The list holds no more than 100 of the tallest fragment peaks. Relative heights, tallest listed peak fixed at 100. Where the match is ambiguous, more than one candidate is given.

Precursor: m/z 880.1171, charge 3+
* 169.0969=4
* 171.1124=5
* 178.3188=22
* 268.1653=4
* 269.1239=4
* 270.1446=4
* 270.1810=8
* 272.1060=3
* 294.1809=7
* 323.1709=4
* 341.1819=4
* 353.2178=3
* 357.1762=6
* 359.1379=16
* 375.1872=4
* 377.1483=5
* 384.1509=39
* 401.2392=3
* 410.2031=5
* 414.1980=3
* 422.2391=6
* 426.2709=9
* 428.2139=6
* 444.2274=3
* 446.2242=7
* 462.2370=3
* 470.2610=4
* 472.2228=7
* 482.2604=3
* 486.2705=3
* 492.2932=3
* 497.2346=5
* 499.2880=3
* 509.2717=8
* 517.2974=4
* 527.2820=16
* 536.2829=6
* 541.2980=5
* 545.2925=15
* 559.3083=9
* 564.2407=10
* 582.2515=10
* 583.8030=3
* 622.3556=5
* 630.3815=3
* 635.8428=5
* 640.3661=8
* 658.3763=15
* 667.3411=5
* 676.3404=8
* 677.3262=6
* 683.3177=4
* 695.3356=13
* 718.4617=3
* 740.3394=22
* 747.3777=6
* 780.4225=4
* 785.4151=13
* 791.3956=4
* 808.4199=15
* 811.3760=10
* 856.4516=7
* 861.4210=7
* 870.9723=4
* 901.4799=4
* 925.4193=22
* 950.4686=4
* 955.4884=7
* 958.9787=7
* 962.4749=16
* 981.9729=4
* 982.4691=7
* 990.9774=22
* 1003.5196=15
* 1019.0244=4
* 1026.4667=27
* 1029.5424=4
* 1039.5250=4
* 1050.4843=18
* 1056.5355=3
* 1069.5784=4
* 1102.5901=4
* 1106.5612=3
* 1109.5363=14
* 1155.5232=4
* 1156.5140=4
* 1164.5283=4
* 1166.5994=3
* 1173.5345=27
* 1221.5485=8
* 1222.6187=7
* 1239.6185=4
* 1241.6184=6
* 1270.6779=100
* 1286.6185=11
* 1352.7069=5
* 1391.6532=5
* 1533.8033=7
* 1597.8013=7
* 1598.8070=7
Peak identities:
294.1809  y2 +FK
422.2391  y3 +Q
536.2829  y4 +N
683.3177  y5 +M[+15.9949]
740.3394  y6 +G
811.3760  y7 +A
925.4193  y8 +N
1026.4667  y9 +T
1173.5345  y10 +F
1286.6185  y11 +L
1597.8013  y14 +PTL
990.9774  y18(2+)
171.1124  b2 +VA
545.2925  b6
658.3763  b7 +I
1239.6185  b13
1352.7069  b14 +L
676.3404  y6-CH4SO
747.3777  y7-CH4SO
861.4210  y8-CH4SO
962.4749  y9-CH4SO
1109.5363  y10-CH4SO
1155.5232  y10-H2O
1156.5140  y10-NH3
1222.6187  y11-CH4SO
1533.8033  y14-CH4SO
958.9787  y18-CH4SO(2+)
981.9729  y18-H2O(2+)
982.4691  y18-NH3(2+)
414.1980  b5-H2O
527.2820  b6-H2O
640.3661  b7-H2O
517.2974  a6
630.3815  a7
268.1653  internal-IPG
269.1239  internal-PGN
375.1872  internal-SSSL
384.1509  internal-PGND
401.2392  internal-SSLI
582.2515  internal-PGNDPT
1598.8070  y14+i
Putative peptide: VASSSLIPGNDPTLLFTNAGM[+15.9949]NQFK, good, 90%
Modifications: oxidation on M21; Chemical formula: C116H184N30O38S; Mass error: +7.1 ppm; Intensity explained: 47%; Bond coverage: 15 of 24; Order not fixed by the main ion series: V1-A2, S3-L6, P8-D11, P12-T13, F24-K25

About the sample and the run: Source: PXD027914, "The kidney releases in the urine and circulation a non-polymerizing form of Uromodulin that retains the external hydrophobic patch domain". The sample: organism: Homo sapiens; method: Orbitrap Fusion Lumos, trypsin digest, EThcD. The proteins were cleaved with trypsin. Fragmented by HCD.